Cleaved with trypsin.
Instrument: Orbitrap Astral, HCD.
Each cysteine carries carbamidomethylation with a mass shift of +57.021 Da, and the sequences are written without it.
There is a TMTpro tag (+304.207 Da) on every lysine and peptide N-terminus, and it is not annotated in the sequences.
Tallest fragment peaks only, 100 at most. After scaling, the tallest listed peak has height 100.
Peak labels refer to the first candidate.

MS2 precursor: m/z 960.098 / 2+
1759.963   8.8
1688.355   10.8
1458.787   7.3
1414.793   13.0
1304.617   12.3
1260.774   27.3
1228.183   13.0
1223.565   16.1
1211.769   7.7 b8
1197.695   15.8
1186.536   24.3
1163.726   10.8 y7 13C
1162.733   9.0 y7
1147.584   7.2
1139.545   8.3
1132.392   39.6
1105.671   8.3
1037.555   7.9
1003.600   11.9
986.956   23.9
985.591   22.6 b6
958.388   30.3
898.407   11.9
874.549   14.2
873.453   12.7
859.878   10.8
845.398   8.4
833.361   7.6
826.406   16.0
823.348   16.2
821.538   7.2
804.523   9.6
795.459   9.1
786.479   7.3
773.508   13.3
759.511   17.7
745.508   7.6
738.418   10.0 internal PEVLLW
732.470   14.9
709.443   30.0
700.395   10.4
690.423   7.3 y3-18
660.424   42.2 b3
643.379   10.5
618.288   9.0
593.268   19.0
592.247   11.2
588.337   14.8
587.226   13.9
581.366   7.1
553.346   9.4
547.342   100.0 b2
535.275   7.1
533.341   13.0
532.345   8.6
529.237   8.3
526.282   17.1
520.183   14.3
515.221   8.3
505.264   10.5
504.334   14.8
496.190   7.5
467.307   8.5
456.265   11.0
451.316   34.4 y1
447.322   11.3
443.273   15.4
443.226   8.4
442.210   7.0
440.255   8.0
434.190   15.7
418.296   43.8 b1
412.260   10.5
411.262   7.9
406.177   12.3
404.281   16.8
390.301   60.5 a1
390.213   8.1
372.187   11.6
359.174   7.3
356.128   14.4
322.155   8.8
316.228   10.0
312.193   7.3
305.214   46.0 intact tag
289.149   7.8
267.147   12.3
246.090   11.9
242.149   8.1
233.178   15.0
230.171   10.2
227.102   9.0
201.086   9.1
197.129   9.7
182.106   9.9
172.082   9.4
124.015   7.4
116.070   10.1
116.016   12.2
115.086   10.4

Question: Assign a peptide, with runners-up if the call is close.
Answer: IEIPEVLLWAK (99%)

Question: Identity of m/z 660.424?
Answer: You are looking at b3 at m/z 660.424, which corresponds to the first 3 residues (IEI), charge 1+.

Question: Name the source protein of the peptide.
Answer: Rap guanine nucleotide exchange factor 1 (RAPGEF1, Q13905), residues 859 to 869.

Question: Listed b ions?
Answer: b1, b2, b3, b6 and b8.

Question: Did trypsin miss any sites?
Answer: None.